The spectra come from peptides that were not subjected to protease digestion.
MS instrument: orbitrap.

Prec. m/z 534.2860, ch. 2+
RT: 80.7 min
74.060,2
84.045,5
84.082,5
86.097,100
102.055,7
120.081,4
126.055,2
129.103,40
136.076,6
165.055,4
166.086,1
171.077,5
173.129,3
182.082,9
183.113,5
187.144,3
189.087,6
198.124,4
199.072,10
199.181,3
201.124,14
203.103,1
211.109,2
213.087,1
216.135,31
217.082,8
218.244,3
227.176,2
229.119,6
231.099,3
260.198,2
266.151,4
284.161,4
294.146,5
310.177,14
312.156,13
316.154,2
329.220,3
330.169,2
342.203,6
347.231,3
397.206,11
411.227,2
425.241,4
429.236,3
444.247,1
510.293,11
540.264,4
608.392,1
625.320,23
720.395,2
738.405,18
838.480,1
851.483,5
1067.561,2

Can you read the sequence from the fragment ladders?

The precursor's neutral mass is 1066.557 Da, given m/z 534.2860 and charge 2+.

y series from the C-terminal end, starting value H2O + H+ (19.018):
y1 182.082: +163.064 = Y
y2 310.177: +128.095 = K
y3 397.206: +87.029 = S
y4 510.293: +113.087 = L/I
y5 625.320: +115.027 = D
y6 738.405: +113.085 = L/I
y7 851.483: +113.078 = L/I
Whole peptide (MH+) minus the last y ion: 216.08 = a gap that could be C + L/I, or D + T, or E + S

The b series is read from the N-terminus and starts from a proton (1.007):
b2 217.082: +216.075 = a gap that could be C + L/I, or D + T, or E + S
b3 330.169: +113.087 = L/I

Sequence with mass gaps: <gap 216.075>LLDLSKY. L stands for leucine or isoleucine, which have the same mass.

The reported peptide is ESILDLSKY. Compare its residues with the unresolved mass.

216.075 = ES (calculated 216.075)
Its calculated mass is 1066.555 Da, and the precursor gives 1066.557.

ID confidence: very strong
Annotation:
immonium E-H2O	84.045
immonium K-NH3	84.082
immonium L/I	86.097
a1	102.055
immonium Y	136.076
internal SI-CO	173.129
y1	182.082
internal SI-H2O	183.113
a2	189.087
internal SK-H2O	198.124
b2-H2O	199.072
internal IL-CO	199.181
internal SI	201.124
internal SK	216.135
b2	217.082
internal IL	227.176
internal LD	229.119
y2	310.177
b3-H2O	312.156
internal LSK	329.220
b3	330.169
internal ILD	342.203
y3	397.206
b4-H2O	425.241
internal SILD	429.236
internal DLSK	444.247
y4	510.293
b5-H2O	540.264
y5	625.320
y6-H2O	720.395
y6	738.405
y7	851.483
precursor	1067.561